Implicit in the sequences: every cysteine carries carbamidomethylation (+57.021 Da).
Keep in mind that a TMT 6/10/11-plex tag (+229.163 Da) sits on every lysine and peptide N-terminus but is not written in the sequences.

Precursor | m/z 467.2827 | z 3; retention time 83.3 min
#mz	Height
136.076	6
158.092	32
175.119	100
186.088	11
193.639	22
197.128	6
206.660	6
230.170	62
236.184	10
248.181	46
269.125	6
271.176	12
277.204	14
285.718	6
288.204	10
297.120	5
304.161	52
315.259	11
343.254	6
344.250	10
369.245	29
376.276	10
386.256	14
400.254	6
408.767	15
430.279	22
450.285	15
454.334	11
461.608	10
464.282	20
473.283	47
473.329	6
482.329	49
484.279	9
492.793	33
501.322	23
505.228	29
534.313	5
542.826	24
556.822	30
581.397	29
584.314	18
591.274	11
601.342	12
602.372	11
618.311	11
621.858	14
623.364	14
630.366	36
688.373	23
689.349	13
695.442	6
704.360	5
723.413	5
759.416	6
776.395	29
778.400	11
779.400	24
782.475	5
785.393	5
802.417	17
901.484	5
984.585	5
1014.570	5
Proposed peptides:
1) RLVNSQGQLR, probability 99%
PTMs: only the fixed ones
Chemical formula: C56[13C]4H107N20[15N]O17
Calculated mass: 1398.8258 Da
Precursor error: +0.3 ppm
Explained intensity: 50%
From protein: Haloacid dehalogenase-like hydrolase domain-containing 5 (HDHD5, Q9BXW7)
Taxon: Homo sapiens
Precursor neutral mass: 1398.826 Da
Residues whose order the peaks leave open: none
Peaks accounted for:
175.119: y1
288.204: y2
473.283: y4
601.342: y5
688.373: y6
802.417: y7
901.484: y8
1014.570: y9
193.639: b1²⁺
400.254: b5²⁺
464.282: b6²⁺
984.585: b7
492.793: b7²⁺
556.822: b8²⁺
158.092: y1-NH3
271.176: y2-NH3
584.314: y5-NH3
785.393: y7-NH3
482.329: b2-NH3
581.397: b3-NH3
695.442: b4-NH3
782.475: b5-NH3
484.279: b7-NH3²⁺
461.608: p-NH3³⁺
186.088: int(QG)
230.170: intact tag

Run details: Source species: Homo sapiens. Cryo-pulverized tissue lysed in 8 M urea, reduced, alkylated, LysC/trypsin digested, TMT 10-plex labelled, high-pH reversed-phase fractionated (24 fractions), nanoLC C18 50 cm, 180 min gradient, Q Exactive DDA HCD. Cleavage enzyme: trypsin. The spectra come from Q Exactive, and fragmentation was by HCD.